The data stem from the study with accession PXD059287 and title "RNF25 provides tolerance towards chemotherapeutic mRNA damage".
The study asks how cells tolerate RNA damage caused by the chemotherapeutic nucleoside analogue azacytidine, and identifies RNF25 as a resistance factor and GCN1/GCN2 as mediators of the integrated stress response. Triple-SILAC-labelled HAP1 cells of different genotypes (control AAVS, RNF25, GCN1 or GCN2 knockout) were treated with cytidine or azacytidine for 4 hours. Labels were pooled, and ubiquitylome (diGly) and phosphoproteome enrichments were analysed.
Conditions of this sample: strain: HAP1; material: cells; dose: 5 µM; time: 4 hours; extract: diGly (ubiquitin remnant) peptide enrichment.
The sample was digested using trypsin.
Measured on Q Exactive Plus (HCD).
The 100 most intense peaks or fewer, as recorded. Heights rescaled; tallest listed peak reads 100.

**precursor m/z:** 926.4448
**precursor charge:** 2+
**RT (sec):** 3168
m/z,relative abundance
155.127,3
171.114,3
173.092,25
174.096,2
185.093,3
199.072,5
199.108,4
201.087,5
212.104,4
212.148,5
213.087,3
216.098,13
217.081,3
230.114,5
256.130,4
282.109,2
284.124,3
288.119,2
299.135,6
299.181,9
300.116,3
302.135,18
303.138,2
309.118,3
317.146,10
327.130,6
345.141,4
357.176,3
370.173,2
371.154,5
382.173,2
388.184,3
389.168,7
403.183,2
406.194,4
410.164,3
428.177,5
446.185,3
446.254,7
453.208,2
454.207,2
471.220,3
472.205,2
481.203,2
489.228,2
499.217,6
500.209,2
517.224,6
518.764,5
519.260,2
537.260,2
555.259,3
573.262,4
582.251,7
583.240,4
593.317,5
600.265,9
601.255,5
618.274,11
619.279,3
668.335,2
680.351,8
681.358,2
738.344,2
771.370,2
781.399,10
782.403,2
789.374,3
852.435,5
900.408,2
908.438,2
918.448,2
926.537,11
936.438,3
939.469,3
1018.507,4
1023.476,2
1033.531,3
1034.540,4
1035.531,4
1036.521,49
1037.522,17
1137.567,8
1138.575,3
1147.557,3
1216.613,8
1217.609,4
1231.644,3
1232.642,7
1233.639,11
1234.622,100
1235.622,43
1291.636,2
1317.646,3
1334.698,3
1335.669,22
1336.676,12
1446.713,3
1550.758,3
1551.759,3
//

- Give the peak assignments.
  y1 +K[Label:13C(6)15N(2)] at 155.127, y2 +G at 212.148, y3 +S at 299.181, y4 +F at 446.254, y5 +F at 593.317, y6 +S at 680.351, y7 +T at 781.399, y8 +A at 852.435, y9 +S at 939.469, y10 +P at 1036.521, y10^2 at 518.764, y11 +T at 1137.567, y12 +P at 1234.622, y13 +T at 1335.669, y13^2 at 668.335, y15 +SQ at 1550.758, b2 +TA at 173.092, b3 +E at 302.135, b4 +S at 389.168, b5 +Q at 517.224, b6 +T at 618.274, y10-H2O at 1018.507, y12-H2O at 1216.613, y14-NH3 at 1446.713, b3-H2O at 284.124, b4-H2O at 371.154, b5-H2O at 499.217, b6-H2O at 600.265, a5 at 489.228, TP-CO internal at 171.114, PS internal at 185.093, ES-H2O internal at 199.072, TP internal at 199.108, AE internal at 201.087, QT-H2O internal at 212.104, SQ internal at 216.098, ES internal at 217.081, QT internal at 230.114, PSA internal at 256.130, AES internal at 288.119, SQT-H2O internal at 299.135, SQT internal at 317.146, ESQ-H2O internal at 327.130, ESQ internal at 345.141, TPSA internal at 357.176, b2 iso1 at 174.096, b3 iso1 at 303.138, b6 iso1 at 619.279, y6 iso1 at 681.358, y7 iso1 at 782.403, y10 iso1 at 1037.522, y11 iso1 at 1138.575, y12-H2O iso1 at 1217.609, y12 iso1 at 1235.622, y13 iso1 at 1336.676, y15 iso1 at 1551.759

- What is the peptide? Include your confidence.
  TAESQTPTPSATSFFSGK[Label:13C(6)15N(2)] 99%

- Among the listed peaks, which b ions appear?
  b2, b3, b4, b5 and b6.

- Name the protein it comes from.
  Double-stranded RNA-specific adenosine deaminase (ADAR, P55265), residues 596 to 613.